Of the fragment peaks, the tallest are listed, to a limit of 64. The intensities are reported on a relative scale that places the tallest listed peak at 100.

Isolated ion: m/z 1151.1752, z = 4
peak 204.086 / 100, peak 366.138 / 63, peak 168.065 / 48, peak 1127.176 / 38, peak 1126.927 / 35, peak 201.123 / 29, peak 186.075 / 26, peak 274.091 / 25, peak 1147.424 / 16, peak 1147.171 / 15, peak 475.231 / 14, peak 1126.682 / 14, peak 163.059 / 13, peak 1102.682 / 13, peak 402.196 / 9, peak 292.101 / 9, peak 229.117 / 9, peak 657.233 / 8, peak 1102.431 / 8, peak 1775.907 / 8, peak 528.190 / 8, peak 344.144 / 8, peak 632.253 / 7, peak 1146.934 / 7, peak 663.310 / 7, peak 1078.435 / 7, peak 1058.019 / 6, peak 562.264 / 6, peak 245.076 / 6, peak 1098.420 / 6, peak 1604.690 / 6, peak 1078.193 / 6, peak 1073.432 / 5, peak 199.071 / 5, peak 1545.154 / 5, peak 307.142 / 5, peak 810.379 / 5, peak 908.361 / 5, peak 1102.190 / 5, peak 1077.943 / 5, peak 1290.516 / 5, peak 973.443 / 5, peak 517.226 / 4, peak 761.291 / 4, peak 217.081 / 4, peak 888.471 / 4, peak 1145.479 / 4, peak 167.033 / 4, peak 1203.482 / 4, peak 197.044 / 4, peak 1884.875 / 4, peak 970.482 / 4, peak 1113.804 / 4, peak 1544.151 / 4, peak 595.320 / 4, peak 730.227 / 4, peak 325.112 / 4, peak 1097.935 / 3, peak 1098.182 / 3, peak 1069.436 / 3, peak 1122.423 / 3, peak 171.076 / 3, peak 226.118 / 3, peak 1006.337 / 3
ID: DLDEEGS[Phospho]EKELHENVLDKELEENDS[Phospho]ENS[Phospho]EFEDDGS[Phospho]EK [40%]
Ions assigned:
201.12	a2
229.12	b2
344.14	b3
402.20	y4-H3PO4
517.23	y5-H3PO4
632.25	y6-H3PO4
730.23	y6
761.29	y7-H3PO4
908.36	y8-H3PO4
1006.34	y8
1126.68	prec-H3PO4 4+
1126.93	prec-H3PO4 4+ isotope
1127.18	prec-H3PO4 4+ 2nd isotope
1145.48	b19 2+

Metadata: Digested with trypsin. The technique used to fragment the peptides was HCD.